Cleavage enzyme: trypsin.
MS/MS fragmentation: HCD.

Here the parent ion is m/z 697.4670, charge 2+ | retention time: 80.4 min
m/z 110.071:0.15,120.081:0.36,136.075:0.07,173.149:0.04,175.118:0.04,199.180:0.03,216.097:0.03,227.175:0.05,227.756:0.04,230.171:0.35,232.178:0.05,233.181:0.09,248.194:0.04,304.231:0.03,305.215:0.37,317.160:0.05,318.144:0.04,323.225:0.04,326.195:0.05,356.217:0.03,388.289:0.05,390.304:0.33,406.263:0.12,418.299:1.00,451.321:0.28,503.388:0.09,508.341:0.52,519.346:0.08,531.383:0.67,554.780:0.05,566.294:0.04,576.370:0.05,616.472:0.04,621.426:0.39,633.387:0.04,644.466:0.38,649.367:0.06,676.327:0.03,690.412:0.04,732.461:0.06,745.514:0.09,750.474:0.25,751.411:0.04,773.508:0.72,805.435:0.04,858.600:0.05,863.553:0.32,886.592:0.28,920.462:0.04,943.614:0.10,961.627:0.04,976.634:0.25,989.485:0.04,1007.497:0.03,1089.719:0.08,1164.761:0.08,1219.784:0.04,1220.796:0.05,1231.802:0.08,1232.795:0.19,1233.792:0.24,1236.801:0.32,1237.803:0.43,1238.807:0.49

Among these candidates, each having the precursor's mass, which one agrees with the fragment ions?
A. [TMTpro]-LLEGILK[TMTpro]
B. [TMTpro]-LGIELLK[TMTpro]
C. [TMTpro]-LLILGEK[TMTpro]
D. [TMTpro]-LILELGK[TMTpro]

[TMTpro]-LILELGK[TMTpro] (D). Matching the b and y ions to the spectrum gives 6 for A, 4 for B, 8 for C and 12 for D.

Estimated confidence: 99%
Marked peaks: 199.18 = internal IL-CO, 227.18 = internal IL, 305.22 = intact tag, 356.22 = internal ILE, 390.30 = a1, 418.30 = b1, 451.32 = y1, 503.39 = a2, 508.34 = y2, 531.38 = b2, 616.47 = a3, 621.43 = y3, 644.47 = b3, 732.46 = y4-H2O, 745.51 = a4, 750.47 = y4, 773.51 = b4, 858.60 = a5, 863.55 = y5, 886.59 = b5, 943.61 = b6, 976.63 = y6